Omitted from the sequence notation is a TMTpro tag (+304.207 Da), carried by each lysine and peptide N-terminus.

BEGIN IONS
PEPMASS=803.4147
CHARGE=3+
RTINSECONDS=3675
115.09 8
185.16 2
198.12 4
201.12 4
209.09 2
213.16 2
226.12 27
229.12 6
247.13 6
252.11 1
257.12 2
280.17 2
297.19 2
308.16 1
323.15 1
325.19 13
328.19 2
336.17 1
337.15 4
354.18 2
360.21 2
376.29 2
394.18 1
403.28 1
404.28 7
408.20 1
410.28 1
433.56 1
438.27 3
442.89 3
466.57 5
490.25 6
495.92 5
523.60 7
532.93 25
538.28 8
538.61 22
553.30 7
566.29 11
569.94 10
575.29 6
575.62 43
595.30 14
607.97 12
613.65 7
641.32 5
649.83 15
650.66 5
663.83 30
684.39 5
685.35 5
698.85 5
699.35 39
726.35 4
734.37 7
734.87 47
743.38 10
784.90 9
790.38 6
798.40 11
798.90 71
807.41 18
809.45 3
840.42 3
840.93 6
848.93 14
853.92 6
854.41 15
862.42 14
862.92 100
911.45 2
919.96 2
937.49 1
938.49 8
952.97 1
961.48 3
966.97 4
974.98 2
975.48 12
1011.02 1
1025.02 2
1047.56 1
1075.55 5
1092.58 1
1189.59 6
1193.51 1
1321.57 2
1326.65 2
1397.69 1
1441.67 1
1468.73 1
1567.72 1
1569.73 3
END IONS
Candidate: VYAGNEHNHAAQQPQVLDI (99%)
Calculated mass: 2407.2205 Da; Precursor mass error: +0.7 ppm; Backbone bonds with an ion: 14 of 18; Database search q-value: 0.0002; Order not fixed by the main ion series: Y2-N5, D18-I19
Interpreted peaks: [(185.16, "int. VL-CO"), (198.12, "int. QP-CO"), (213.16, "int. VL"), (226.12, "int. QP"), (229.12, "y2-H2O"), (247.13, "y2"), (252.11, "int. HN"), (257.12, "int. QQ"), (323.15, "int. NHA"), (325.19, "int. PQV"), (328.19, "int. VLD"), (354.18, "int. QQP"), (360.21, "y3"), (376.29, "a1"), (394.18, "int. NHAA"), (404.28, "b1"), (408.20, "int. HAAQ"), (438.27, "int. PQVL"), (538.28, "b7++"), (553.30, "int. PQVLD"), (595.30, "b8++"), (663.83, "b9++"), (684.39, "y6"), (699.35, "b10++"), (726.35, "b11-NH3++"), (734.87, "b11++"), (790.38, "b12-NH3++"), (798.90, "b12++"), (809.45, "b5"), (853.92, "b13-H2O++"), (854.41, "b13-NH3++"), (862.92, "b13++"), (911.45, "b14++"), (938.49, "b6"), (966.97, "b15-NH3++"), (975.48, "b15++"), (1025.02, "b16++"), (1047.56, "a7"), (1075.55, "b7"), (1189.59, "b8"), (1326.65, "b9"), (1397.69, "b10"), (1468.73, "b11")]

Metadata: The digesting enzyme was trypsin. Instrument: Orbitrap Fusion Lumos.